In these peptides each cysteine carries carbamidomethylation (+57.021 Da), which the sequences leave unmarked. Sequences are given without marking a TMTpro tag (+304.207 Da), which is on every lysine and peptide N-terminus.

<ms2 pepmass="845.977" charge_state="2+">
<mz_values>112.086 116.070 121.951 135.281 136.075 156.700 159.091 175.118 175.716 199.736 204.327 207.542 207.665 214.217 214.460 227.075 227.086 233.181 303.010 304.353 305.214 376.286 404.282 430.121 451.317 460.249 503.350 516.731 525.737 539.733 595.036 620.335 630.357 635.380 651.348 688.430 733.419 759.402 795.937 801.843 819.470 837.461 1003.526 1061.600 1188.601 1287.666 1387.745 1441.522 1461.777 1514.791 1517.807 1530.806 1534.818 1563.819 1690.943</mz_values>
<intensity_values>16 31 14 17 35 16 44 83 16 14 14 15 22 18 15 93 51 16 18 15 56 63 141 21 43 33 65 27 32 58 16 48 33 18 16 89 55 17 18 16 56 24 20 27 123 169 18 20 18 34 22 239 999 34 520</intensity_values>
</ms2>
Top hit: VVANMLEVAGVER
How sure: 99%
Mods: only the fixed ones
Chemical formula: C67[13C]7H128N18[15N]2O22S
Share of listed intensity explained: 41%
Bonds covered: 8 of 12
Residues whose order the peaks leave open: A3-N4, V8-A9, G10-E12
Fragment ions:
immonium R-NH3	112.086
y1	175.118
whole tag	305.214
a1	376.286
b1	404.282
y4	460.249
b2	503.350
y6	630.357
b4	688.430
y7	759.402
b5	819.470
parent-NH3(2+)	837.461
y9	1003.526
b7	1061.600
y11	1188.601
y12	1287.666
parent	1690.943

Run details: The proteins had been digested by trypsin. Data were collected on Orbitrap Exploris 480. Processing: isotope clusters collapsed and converted to charge 1; other peaks left as measured.